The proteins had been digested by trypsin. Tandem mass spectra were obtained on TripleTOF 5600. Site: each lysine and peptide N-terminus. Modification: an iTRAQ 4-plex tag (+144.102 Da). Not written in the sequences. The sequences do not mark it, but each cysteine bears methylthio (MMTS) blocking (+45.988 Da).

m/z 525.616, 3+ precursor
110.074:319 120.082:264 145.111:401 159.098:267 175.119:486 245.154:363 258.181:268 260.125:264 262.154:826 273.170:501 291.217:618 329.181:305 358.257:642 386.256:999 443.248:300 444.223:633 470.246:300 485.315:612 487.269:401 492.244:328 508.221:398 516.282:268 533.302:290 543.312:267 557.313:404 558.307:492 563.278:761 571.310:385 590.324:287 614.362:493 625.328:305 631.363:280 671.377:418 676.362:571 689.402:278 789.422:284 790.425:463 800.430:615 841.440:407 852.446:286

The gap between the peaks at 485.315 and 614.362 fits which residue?
The match is glutamate (E): gap 129.047, residue mass 129.043.

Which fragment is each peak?
145.11 (whole tag), 175.12 (y1+), 262.15 (y2+), 273.17 (b2+), 358.26 (a3+), 386.26 (b3+), 444.22 (y8-NH3++), 485.32 (b4+), 563.28 (y5+), 614.36 (b5+), 671.38 (b6+), 676.36 (y6+), 800.43 (b7+)

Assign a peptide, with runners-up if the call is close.
#1 GALVEGEVISVDSR (very high)

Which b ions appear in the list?
b2, b3, b4, b5, b6 and b7.

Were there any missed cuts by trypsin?
It has none.

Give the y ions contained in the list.
y1, y2, y5 and y6.

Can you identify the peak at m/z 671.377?
Assignment for m/z 671.377: b6+, i.e. the first 6 residues (GALVEG), charge 1+.